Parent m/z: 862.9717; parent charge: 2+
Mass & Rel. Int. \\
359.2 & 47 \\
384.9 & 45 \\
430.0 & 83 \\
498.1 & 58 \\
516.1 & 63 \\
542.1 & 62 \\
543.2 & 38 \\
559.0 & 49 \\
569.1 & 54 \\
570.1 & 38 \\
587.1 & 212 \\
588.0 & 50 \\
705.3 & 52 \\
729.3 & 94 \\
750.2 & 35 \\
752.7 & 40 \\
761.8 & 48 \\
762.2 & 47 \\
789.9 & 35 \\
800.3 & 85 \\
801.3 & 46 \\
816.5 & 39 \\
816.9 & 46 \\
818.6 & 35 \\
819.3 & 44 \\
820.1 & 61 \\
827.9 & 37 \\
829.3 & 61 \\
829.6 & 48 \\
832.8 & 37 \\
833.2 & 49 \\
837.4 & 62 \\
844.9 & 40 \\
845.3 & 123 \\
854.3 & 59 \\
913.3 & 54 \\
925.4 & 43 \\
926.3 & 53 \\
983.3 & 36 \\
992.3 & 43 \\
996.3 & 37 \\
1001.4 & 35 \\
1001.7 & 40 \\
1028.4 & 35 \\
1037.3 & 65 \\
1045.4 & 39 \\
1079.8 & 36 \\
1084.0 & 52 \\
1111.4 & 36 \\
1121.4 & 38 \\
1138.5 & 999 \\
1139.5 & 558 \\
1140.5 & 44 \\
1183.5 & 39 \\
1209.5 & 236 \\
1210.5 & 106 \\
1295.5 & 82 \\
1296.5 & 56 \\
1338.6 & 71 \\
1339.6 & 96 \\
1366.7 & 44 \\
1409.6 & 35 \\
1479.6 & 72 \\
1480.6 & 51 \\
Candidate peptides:
1. AMLAEAPQLADAIAIAR - 0.95
Mods: none; Chemical formula: C75H129N21O23S; Monoisotopic mass: 1723.9291 Da; Explained intensity: 66%; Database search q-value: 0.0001; Measured neutral mass: 1723.929 Da
Peaks accounted for: 1138.5 y11 | 1139.5 y11 isotope | 1209.5 y12 | 587.1 b6 | 1210.5 y12 isotope | 729.3 y7 | 800.3 y8 | 430.0 y4 | 1295.5 b13 | 1479.6 b15 | 516.1 b5 | 498.1 b5-18 | 1296.5 b13 isotope | 913.3 y9 | 569.1 b6-18 | 705.3 y14^2 | 1480.6 b15 isotope | 588.0 b6 isotope | 761.8 y15^2 | 359.2 y3 | 801.3 y8 isotope | 1366.7 b14 | 925.4 b9 | 543.2 y5 | 1121.4 y11-17 | 996.3 b10 | 1111.4 b11 | 1409.6 y14

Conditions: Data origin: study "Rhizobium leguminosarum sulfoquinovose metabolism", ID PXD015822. The sample originates from Rhizobium cf. leguminosarum. The proteins underwent trypsin digestion. The spectra come from LTQ Orbitrap Elite, and fragmentation was by CID. Fragment m/z values are accurate only to about 0.5.